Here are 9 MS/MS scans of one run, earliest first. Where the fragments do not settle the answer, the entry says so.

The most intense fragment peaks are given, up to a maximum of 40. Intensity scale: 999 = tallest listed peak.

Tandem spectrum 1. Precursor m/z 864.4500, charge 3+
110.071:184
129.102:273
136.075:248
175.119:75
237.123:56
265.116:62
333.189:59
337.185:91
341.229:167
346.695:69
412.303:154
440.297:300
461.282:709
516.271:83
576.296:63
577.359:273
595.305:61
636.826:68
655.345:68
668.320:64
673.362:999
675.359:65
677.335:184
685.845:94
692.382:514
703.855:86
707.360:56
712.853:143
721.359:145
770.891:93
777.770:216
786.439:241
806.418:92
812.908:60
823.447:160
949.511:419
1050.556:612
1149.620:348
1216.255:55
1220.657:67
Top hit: RAIVHDNKDGTYAVTYIPDKTGR as its M+1 isotope (probable)
Peak labels: 110.071 imm(H); 136.075 imm(Y); 175.119 y1; 237.123 internal-TY-CO; 265.116 internal-TY; 333.189 y3; 337.185 y6²⁺; 341.229 b3; 346.695 b6²⁺; 412.303 a4; 440.297 b4; 461.282 y4; 516.271 b9-H2O²⁺; 577.359 b5; 595.305 b11-H2O²⁺; 655.345 y6-H2O; 673.362 y6; 675.359 b6-NH3; 677.335 b12-NH3²⁺; 685.845 b12²⁺; 692.382 b6; 712.853 b13-NH3²⁺; 721.359 b13²⁺; 770.891 b14²⁺; 786.439 y7; 806.418 b7; 812.908 b15-NH3²⁺; 949.511 y8; 1050.556 y9; 1149.620 y10; 1220.657 y11

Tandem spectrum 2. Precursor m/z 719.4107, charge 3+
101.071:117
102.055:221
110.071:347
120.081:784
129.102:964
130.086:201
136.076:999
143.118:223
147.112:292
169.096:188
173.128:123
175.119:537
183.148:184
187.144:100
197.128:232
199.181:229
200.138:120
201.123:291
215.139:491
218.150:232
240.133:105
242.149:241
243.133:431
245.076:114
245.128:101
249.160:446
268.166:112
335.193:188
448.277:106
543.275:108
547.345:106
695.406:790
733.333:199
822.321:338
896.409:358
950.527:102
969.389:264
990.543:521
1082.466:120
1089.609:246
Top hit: VAKVEPAVSSVVN[+0.9840]SIQVLTSK (uncertain); else VAKVEPAVSSVVNSIQ[+0.9840]VLTSK (uncertain)
The peaks do not settle the modification site.
Peak labels, taking the likeliest candidate: 101.071 imm(Q); 102.055 imm(E); 129.102 y1-H2O; 130.086 y1-NH3; 143.118 a2; 147.112 y1; 268.166 internal-PAV; 335.193 y3; 448.277 y4; 547.345 y5; 695.406 b7; 950.527 b10-H2O; 990.543 y9; 1089.609 y10

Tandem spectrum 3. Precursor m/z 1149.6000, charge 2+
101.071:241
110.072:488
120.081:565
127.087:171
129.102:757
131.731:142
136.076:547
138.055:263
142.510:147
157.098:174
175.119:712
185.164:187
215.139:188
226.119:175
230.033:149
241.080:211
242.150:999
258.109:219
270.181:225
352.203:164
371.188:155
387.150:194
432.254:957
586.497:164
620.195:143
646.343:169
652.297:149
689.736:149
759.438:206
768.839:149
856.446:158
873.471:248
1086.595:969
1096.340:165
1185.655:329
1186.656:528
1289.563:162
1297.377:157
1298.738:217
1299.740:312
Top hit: GVLQEEEDVLVNVNLVDKER as its M+1 isotope (favoured); else GVLQ[+0.9840]EEEDVLVNVNLVDKER (outside chance)
Either deamidation, or the instrument picked a heavier isotope.
Peak labels, taking the likeliest candidate: 101.071 imm(Q); 129.102 a2; 157.098 b2; 175.119 y1; 242.150 internal-LQ; 258.109 internal-QE; 270.181 b3; 371.188 internal-LQE; 387.150 internal-QEE; 432.254 y3; 646.343 y5; 759.438 y6; 856.446 y7-NH3; 873.471 y7; 1086.595 y9; 1185.655 y10; 1186.656 y10 M+1; 1298.738 y11; 1299.740 y11 M+1

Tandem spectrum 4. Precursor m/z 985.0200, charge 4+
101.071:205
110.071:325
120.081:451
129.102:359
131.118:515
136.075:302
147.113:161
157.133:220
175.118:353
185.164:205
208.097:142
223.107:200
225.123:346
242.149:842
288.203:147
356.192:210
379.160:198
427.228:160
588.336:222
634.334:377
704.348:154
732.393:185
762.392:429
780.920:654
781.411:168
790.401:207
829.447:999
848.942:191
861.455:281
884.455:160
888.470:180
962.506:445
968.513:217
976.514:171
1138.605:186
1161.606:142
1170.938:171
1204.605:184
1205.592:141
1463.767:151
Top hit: LQNALNEQRVEFATLQEALAHALTEKEGKDQELAK as its M+1 isotope (probable)
Peak labels: 101.071 imm(Q); 110.071 imm(H); 120.081 imm(F); 129.102 y1-H2O; 147.113 y1; 225.123 b2-NH3; 242.149 b2; 356.192 b3; 427.228 b4; 588.336 y5; 848.942 y15²⁺; 884.455 y16²⁺; 888.470 y8; 976.514 y18²⁺; 1161.606 y21²⁺

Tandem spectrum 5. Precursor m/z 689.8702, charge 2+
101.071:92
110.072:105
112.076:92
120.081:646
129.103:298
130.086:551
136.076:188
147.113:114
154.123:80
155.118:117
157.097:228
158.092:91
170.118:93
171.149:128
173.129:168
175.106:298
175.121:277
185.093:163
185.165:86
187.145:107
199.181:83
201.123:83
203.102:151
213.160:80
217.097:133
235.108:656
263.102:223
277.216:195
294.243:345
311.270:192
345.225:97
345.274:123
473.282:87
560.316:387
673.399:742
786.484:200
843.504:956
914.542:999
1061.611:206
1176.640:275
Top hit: TTN[+0.9840]FAGILSQGLR (secure)
Peak labels: 101.071 imm(Q); 120.081 imm(F); 158.092 y1-NH3; 173.129 internal-LS-CO; 175.106 a2; 175.121 y1; 185.093 b2-H2O; 201.123 internal-LS; 203.102 b2; 235.108 internal-N[+0.9840]F-CO; 263.102 internal-N[+0.9840]F; 345.225 y3; 473.282 y4; 560.316 y5; 673.399 y6; 786.484 y7; 843.504 y8; 914.542 y9; 1061.611 y10; 1176.640 y11

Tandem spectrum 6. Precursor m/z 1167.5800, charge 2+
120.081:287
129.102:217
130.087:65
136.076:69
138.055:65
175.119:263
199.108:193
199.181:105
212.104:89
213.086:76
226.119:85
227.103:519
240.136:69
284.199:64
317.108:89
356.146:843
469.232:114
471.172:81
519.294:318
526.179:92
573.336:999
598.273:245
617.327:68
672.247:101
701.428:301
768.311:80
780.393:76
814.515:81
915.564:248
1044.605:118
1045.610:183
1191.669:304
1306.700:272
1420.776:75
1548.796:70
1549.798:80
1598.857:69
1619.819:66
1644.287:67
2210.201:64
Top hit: DSNPEEIEIDFETLKPSTLR as its M+1 isotope (probable)
Peak labels: 120.081 imm(F); 175.119 y1; 199.108 internal-PE-CO; 212.104 internal-NP; 227.103 internal-PE; 317.108 b3; 356.146 internal-PEE; 469.232 internal-PEEI; 526.179 b5-NH3; 573.336 y5; 598.273 internal-PEEIE; 672.247 b6; 701.428 y6; 768.311 b7-NH3; 814.515 y7; 915.564 y8; 1044.605 y9; 1045.610 y9 M+1; 1191.669 y10; 1306.700 y11

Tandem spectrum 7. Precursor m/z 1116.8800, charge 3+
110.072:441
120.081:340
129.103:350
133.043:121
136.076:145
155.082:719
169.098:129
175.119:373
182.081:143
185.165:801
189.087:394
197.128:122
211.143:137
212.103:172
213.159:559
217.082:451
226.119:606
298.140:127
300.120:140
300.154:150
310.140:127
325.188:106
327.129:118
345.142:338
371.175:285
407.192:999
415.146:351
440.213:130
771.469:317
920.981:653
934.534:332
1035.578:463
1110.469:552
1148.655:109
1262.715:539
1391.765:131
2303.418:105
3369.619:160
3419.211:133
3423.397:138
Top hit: VLADPSDDTKGFFDPNTHENLTYLQLLER (uncertain); else VLADPSDDTKGFFDPNTHENLTYLQLLQ[+0.9840]R (outside chance); else VLADPSDDTKGFFDPNTHENLTYLQ[+0.9840]LLQR (outside chance)
Peak labels, taking the likeliest candidate: 110.072 imm(H); 120.081 imm(F); 136.076 imm(Y); 175.119 y1; 185.165 a2; 189.087 internal-DT-CO; 212.103 internal-PN; 213.159 b2; 217.082 internal-DT; 300.120 internal-DPS; 300.154 internal-LAD; 327.129 internal-DPN; 415.146 internal-DPSD; 771.469 y6; 920.981 y15²⁺; 934.534 y7; 1035.578 y8; 1148.655 y9; 1262.715 y10; 1391.765 y11

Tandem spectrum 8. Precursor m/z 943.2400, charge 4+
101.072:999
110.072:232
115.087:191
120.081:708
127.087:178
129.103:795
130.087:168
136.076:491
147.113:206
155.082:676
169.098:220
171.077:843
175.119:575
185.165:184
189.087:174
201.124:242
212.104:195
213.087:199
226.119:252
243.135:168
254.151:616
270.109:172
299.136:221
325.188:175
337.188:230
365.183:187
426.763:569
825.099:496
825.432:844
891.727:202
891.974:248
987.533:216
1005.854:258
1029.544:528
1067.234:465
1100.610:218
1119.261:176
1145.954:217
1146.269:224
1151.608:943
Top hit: STQPGVIASQ[+0.9840]VLDLRDDEFSVSSVLASDVIHATRR (outside chance); else STQPGVIASQVLDLRDDEFSVSSVLASDVIHATRR as its M+1 isotope (outside chance)
Peak labels, taking the likeliest candidate: 101.072 imm(Q); 110.072 imm(H); 120.081 imm(F); 171.077 b2-H2O; 175.119 y1; 189.087 b2; 254.151 internal-PGV; 299.136 b3-H2O; 426.763 y7²⁺; 825.099 y22³⁺; 825.432 y22³⁺ M+1; 987.533 y18²⁺

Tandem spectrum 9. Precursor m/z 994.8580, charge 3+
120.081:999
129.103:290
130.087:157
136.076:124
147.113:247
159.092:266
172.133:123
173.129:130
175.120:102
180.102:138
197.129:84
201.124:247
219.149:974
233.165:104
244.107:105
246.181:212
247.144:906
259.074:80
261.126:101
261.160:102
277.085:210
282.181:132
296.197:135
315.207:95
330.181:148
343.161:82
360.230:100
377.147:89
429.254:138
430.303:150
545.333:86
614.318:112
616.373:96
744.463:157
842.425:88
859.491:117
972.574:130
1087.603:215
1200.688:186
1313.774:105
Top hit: VFLSLM[+15.9949]ETGWFDNLLLDIDKADAIVK (secure)
Peak labels: 120.081 imm(F); 129.103 y1-H2O; 130.087 y1-NH3; 147.113 y1; 159.092 imm(W); 173.129 internal-LS-CO; 201.124 internal-LS; 219.149 a2; 233.165 internal-FL-CO; 244.107 internal-GW; 246.181 y2; 247.144 b2; 259.074 internal-M[+15.9949]E-H2O; 261.126 internal-LM[+15.9949]; 261.160 internal-FL; 277.085 internal-M[+15.9949]E; 343.161 internal-DNL; 360.230 b3; 377.147 internal-FDN; 429.254 b4-H2O; 430.303 y4; 545.333 y5; 616.373 y6; 744.463 y7; 859.491 y8; 972.574 y9; 1087.603 y10; 1200.688 y11; 1313.774 y12

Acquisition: Sample organism: Homo sapiens. Protease: trypsin. Dissociation method: HCD.